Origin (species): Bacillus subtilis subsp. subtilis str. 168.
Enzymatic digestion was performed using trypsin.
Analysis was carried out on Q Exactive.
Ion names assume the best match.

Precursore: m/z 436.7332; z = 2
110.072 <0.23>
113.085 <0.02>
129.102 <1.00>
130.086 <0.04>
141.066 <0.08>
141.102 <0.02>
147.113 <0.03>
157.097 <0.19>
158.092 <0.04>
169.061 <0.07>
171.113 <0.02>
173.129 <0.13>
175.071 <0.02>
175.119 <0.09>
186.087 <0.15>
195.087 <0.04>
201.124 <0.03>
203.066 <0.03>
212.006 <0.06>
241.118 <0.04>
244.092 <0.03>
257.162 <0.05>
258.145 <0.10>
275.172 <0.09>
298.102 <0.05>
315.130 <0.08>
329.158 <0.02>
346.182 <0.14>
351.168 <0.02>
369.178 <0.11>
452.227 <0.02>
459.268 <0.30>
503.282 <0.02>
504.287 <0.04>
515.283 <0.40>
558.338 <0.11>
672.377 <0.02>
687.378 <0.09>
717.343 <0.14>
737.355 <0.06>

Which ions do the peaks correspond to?
175.119: y1 +R; 346.182: y3 +GN; 459.268: y4 +I; 558.338: y5 +V; 687.378: y6 +E; 186.087: b2 +AN; 315.130: b3 +E; 329.158: y3-NH3; 169.061: b2-NH3; 298.102: b3-NH3; 158.092: a2

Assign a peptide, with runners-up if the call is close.
1) ANEVIGNR	0.99

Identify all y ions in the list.
y1, y3, y4, y5 and y6.

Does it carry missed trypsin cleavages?
None.

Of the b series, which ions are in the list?
b2 and b3.